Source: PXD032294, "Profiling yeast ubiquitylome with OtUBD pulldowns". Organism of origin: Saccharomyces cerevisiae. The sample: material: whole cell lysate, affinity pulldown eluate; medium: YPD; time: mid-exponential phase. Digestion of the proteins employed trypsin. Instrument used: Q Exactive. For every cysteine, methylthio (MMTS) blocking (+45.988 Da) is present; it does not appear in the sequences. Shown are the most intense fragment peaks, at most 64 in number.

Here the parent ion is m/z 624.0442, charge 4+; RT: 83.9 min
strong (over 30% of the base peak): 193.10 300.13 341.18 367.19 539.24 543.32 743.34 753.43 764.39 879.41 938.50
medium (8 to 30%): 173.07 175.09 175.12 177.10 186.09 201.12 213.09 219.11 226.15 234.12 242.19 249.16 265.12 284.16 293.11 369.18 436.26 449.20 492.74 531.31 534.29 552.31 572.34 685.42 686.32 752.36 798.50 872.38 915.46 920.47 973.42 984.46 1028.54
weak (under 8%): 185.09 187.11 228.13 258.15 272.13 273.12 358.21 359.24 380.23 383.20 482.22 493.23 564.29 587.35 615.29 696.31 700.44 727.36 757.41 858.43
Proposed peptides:
1. LKYEPKPDSSM(+15.99)LDTEGFGDGYK - 90%
PTMs: oxidation on M11
Error: +2.4 ppm
Share of listed intensity explained: 30%
Cleavages seen: 10 of 21
Protein match: Serine/threonine-protein kinase RIO2 (RIO2, P40160)
Residues: 284-305
Organism: Saccharomyces cerevisiae
Ion assignments:
b2	242.19
internal-KPD	341.18
y3	367.19
b6++	380.23
y4	482.22
b4	534.29
y5	539.24
b10-H2O++	564.29
y6	686.32
y7	743.34
b13-NH3++	752.36
y8	872.38
y9	973.42